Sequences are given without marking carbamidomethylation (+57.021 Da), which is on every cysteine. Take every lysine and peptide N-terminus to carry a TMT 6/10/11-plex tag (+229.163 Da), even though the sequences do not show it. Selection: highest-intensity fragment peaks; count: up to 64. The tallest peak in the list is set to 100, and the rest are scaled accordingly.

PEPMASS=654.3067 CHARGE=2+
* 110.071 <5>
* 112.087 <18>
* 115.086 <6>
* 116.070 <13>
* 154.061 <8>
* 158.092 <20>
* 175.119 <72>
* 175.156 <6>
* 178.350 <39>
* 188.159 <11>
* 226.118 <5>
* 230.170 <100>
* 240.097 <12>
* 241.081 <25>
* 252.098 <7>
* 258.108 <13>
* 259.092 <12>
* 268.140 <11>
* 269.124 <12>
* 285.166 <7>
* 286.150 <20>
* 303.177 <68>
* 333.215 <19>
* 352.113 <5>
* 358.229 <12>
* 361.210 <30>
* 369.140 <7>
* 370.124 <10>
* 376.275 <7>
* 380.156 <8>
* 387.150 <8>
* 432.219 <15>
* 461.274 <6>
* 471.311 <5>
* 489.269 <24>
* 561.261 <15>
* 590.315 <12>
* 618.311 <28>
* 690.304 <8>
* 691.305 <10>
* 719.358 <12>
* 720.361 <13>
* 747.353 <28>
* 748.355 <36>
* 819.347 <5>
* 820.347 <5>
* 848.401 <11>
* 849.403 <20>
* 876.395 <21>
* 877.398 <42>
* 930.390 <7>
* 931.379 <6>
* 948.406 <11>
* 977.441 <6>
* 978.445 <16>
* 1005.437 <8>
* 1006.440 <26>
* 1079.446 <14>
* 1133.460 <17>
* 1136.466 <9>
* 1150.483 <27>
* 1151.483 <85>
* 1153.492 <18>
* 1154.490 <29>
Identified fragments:
m/z 112.087: imm(R-NH3)
m/z 158.092: y1-NH3
m/z 175.119: y1
m/z 230.170: cleaved tag
m/z 285.166: y2-H2O
m/z 286.150: y2-NH3
m/z 303.177: y2
m/z 333.215: a1
m/z 361.210: b1
m/z 369.140: internal-QEE-H2O
m/z 387.150: internal-QEE
m/z 432.219: y3
m/z 461.274: a2
m/z 489.269: b2
m/z 561.261: y4
m/z 590.315: a3
m/z 618.311: b3
m/z 690.304: y5
m/z 719.358: a4
m/z 747.353: b4
m/z 819.347: y6
m/z 820.347: y6 iso1
m/z 848.401: a5
m/z 876.395: b5
m/z 977.441: a6
m/z 1005.437: b6
Sequence: MQEEEEQR, confident, 99%
Formula: C49[13C]4H87N14[15N]O21S
Monoisotopic mass: 1306.6026 Da
Intensity explained: 48%
Bonds covered: 7 of 7
Residues the ladder does not order: none

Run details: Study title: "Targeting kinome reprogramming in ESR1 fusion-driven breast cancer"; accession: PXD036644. The study covers Homo sapiens and Mus musculus. The sample: material: patient-derived xenograft tumor; clinical group: ER-positive breast cancer; fraction: 04. Proteolysis: trypsin. Which instrument and fragmentation? LTQ Orbitrap and HCD.